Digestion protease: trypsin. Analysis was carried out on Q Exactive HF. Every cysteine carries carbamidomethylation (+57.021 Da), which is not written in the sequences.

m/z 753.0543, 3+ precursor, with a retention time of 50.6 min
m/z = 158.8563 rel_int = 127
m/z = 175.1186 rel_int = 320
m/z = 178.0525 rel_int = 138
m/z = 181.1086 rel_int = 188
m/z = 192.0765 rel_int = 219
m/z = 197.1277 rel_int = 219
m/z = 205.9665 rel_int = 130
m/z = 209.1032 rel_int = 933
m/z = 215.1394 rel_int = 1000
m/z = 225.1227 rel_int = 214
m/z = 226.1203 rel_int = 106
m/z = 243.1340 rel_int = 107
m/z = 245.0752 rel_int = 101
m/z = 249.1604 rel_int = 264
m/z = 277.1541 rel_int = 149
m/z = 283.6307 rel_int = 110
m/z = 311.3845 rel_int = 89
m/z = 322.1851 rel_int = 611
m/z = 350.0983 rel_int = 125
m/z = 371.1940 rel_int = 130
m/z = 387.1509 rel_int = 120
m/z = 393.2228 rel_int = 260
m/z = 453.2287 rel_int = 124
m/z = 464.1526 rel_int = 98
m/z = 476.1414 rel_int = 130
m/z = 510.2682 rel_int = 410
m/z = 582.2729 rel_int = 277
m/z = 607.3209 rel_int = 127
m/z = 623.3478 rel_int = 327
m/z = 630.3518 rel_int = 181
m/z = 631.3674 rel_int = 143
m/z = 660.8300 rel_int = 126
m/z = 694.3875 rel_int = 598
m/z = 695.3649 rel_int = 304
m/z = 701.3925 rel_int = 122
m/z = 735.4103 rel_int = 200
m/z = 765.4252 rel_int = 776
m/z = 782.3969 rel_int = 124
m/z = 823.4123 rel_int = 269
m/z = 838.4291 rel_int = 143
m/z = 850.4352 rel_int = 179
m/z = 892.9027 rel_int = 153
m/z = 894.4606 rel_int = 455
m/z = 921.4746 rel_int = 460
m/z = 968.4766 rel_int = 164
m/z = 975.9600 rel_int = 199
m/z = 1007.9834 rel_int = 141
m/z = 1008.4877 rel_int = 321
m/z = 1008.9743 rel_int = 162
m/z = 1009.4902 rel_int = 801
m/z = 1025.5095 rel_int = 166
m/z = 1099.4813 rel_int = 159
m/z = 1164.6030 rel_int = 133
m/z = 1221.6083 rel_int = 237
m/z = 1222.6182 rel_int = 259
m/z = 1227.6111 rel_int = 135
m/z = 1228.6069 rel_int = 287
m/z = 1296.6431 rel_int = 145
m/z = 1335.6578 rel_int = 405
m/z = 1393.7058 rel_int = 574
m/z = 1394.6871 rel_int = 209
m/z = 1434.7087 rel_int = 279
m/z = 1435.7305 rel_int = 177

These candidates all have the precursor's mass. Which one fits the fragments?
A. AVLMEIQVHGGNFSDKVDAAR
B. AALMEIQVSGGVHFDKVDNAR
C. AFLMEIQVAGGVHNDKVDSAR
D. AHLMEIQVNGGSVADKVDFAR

Selected: D, AHLMEIQVNGGSVADKVDFAR. The number of matched b and y ions is 1 for A, 1 for B, 1 for C and 18 for D.

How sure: 0.99
Annotated peaks:
m/z 175.12: y1
m/z 181.11: a2
m/z 209.10: b2
m/z 322.19: b3
m/z 371.19: internal EIQ
m/z 393.22: y3
m/z 453.23: b4
m/z 582.27: b5
m/z 607.32: y5
m/z 695.36: b6
m/z 735.41: y6
m/z 823.41: b7
m/z 838.43: y16++
m/z 850.44: y7
m/z 894.46: y17-NH3++
m/z 921.47: y8
m/z 968.48: y18++
m/z 1164.60: y11
m/z 1221.61: y12
m/z 1222.62: y12 isotope
m/z 1335.66: y13
m/z 1434.71: y14
Probable co-eluting peptide: EIGSSM[Oxidation]DKPSSINEAAITSFR [z=3] - b2 243.13, y4 510.27, y5 623.35, y6 694.39, y7 765.43